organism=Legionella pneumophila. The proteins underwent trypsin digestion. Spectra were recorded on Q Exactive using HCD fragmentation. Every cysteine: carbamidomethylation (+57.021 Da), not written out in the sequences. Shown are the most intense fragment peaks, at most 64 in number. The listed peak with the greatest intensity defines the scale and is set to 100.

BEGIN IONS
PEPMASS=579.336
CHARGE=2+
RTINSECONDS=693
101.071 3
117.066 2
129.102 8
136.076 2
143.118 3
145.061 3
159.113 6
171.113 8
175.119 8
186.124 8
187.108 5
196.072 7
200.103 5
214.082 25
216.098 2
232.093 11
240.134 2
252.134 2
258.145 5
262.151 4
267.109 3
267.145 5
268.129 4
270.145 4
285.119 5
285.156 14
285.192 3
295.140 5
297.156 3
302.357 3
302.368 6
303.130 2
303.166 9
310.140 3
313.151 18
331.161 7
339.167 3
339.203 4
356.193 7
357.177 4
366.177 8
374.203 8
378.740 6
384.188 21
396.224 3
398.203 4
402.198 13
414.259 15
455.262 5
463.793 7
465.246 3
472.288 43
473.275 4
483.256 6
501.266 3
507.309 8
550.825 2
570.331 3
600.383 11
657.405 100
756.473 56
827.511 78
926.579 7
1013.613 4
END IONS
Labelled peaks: 175.119 [y1]; 262.151 [y2]; 472.288 [y4]; 600.383 [y5]; 657.405 [y6]; 756.473 [y7]; 378.740 [y7²⁺]; 827.511 [y8]; 414.259 [y8²⁺]; 926.579 [y9]; 463.793 [y9²⁺]; 1013.613 [y10]; 507.309 [y10²⁺]; 550.825 [y11²⁺]; 145.061 [b2]; 232.093 [b3]; 331.161 [b4]; 402.198 [b5]; 501.266 [b6]; 455.262 [y4-NH3]; 214.082 [b3-H2O]; 313.151 [b4-H2O]; 384.188 [b5-H2O]; 483.256 [b6-H2O]; 117.066 [a2]; 303.166 [a4]; 374.203 [a5]; 473.275 [a6]; 570.331 [precursor-H2O²⁺]; 143.118 [internal VA-CO]; 159.113 [internal SV-CO]; 171.113 [internal VA]; 186.124 [internal GK]; 187.108 [internal SV]; 240.134 [internal SVA-H2O]; 258.145 [internal SVA]; 285.192 [internal VGK]
Candidate: GSSVAVGKPISR
Assignment confidence: high
Mods: none
Measured neutral mass: 1156.657 Da
Residues whose order the peaks leave open: P9-I10